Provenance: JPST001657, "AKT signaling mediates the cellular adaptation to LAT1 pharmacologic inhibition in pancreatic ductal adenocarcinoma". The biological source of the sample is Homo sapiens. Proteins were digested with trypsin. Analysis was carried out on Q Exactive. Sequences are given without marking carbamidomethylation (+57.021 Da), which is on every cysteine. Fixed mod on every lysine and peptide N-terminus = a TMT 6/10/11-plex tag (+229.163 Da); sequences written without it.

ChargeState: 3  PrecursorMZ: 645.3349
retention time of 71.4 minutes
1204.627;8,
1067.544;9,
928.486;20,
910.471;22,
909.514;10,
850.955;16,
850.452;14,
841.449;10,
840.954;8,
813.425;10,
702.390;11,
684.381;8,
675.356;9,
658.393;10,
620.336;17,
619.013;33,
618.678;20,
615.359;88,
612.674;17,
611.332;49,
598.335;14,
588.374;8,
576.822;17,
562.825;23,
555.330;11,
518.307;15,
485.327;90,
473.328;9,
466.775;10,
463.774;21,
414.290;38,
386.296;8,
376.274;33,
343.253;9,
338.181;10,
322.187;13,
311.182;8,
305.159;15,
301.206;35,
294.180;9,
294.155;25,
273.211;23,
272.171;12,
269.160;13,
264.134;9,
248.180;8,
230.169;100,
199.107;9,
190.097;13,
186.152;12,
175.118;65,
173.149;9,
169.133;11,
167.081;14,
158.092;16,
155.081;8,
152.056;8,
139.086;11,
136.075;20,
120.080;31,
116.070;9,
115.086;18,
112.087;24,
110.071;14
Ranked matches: {"ALAMPGRPES[Phospho]PPVFR": "99%"}
Mods: phosphorylation on S10 | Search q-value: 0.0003 | Source protein: KN motif and ankyrin repeat domain-containing protein 2 (KANK2, Q63ZY3) | Neutral mass: 1932.983 Da | Order taken from the database: M4-R7, P8-E9, P12-V13
Fragment matches: 175.118 y1, 322.187 y2, 518.307 y4, 615.359 y5, 301.206 b1, 414.290 b2, 485.327 b3, 463.774 b7^2, 576.822 b9^2, 158.092 y1-NH3, 305.159 y2-NH3, 598.335 y5-NH3, 684.381 y6-H3PO4, 813.425 y7-H3PO4, 910.471 y8-H3PO4, 909.514 b7-NH3, 611.332 b10-H3PO4^2, 273.211 a1, 386.296 a2, 612.674 precursor-H3PO4^3, 155.081 internal PG, 294.180 internal PPV, 311.182 internal PGR, 112.087 imm(R-NH3), 120.080 imm(F), 230.169 whole tag